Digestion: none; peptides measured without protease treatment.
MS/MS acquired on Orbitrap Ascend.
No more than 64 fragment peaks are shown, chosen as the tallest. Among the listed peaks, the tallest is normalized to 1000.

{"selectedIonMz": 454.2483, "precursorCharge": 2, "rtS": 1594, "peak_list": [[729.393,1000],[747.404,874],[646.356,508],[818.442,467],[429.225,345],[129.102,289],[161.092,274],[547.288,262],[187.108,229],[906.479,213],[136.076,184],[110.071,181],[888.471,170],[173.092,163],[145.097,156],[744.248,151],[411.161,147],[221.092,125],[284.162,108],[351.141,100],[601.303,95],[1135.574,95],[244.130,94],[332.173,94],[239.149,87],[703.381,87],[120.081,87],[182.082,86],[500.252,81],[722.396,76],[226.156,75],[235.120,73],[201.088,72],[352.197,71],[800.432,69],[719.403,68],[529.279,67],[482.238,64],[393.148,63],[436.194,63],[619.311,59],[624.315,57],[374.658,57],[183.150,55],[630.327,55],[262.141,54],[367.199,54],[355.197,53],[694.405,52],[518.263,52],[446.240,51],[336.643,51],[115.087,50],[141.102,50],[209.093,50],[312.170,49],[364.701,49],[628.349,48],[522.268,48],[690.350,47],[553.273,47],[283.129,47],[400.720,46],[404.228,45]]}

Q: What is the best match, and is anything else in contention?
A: KPYGTVTAA, probability 0.99

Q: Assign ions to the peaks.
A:
161.092 y(2) +AA
262.141 y(3) +T
226.156 b(2) +KP
446.240 b(4) +YG
547.288 b(5) +T
646.356 b(6) +V
747.404 b(7) +T
818.442 b(8) +A
244.130 y(3)-H2O
529.279 b(5)-H2O
628.349 b(6)-H2O
729.393 b(7)-H2O
800.432 b(8)-H2O
400.720 b(8)-H2O++
145.097 TA-CO internal
173.092 TA internal
221.092 YG internal
518.263 PYGTV internal
619.311 PYGTVT internal
136.076 imm. Y

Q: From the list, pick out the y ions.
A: y2 and y3.

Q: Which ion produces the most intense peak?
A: That peak, m/z 729.393, is b(7)-H2O: the first 7 residues (KPYGTVT), charge 1+ after loss of water.

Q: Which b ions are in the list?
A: b2, b4, b5, b6, b7 and b8.